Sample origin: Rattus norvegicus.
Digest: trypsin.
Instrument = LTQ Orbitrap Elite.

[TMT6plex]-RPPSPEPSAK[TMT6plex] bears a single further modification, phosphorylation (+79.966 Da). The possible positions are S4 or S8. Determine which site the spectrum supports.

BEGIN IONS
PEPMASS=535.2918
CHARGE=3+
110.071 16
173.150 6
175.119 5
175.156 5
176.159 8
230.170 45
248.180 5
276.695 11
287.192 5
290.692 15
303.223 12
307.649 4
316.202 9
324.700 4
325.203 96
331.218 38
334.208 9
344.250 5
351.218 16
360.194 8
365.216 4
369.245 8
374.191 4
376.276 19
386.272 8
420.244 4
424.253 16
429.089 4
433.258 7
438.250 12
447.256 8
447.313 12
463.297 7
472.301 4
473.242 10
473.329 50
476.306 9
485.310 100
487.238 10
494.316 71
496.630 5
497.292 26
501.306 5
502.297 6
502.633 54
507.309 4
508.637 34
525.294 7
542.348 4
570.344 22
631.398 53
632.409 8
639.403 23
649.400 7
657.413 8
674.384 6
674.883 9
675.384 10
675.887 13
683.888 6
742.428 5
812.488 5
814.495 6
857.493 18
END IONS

S4 bears the modification, and the peptide is [TMT6plex]-RPPS[Phospho]PEPSAK[TMT6plex]. b6 2+ at 487.238, y4 at 631.398 and y6 at 857.493 will fit S4 but will not fit S8.

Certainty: secure, 99%
Fragment annotation:
m/z 230.170: tag ion
m/z 290.692: b3 2+
m/z 316.202: y4 2+
m/z 325.203: b4-H3PO4 2+
m/z 374.191: b4 2+
m/z 376.276: y1
m/z 386.272: b1
m/z 420.244: y6-H2O 2+
m/z 438.250: b6-H3PO4 2+
m/z 447.313: y2
m/z 487.238: b6 2+
m/z 502.633: precursor-H3PO4 3+
m/z 631.398: y4
m/z 649.400: b4-H3PO4
m/z 742.428: y5-H2O
m/z 857.493: y6